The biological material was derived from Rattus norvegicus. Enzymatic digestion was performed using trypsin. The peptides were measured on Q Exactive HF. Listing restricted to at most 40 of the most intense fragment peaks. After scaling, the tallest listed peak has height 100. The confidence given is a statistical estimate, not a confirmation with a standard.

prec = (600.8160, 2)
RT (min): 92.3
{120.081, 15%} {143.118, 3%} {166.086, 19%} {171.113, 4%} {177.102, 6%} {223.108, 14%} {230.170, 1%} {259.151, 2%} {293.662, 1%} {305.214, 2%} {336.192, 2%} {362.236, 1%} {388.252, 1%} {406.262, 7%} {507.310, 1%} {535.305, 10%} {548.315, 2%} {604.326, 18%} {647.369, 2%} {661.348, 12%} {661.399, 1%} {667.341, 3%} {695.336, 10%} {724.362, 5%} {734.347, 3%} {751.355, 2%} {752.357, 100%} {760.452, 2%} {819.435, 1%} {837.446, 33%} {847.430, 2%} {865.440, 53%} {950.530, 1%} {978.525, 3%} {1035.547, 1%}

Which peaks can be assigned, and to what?
- y1, 166.086
- y2, 223.108
- y3, 336.192
- b1, 406.262
- b2, 535.305
- b3, 695.336
- b4, 752.357
- b5, 865.440
- b6, 978.525
- b7, 1035.547
- b4-H2O, 734.347
- b5-H2O, 847.430
- a2, 507.310
- a3, 667.341
- a4, 724.362
- a5, 837.446
- a6, 950.530
- int. GL-CO, 143.118
- int. GL, 171.113
- F immonium, 120.081
- cleaved tag, 305.214

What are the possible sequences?
  [TMTpro]-TEC[Carbamidomethyl]GLLGF 0.99

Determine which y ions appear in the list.
y1, y2 and y3.

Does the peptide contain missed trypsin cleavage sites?
Zero.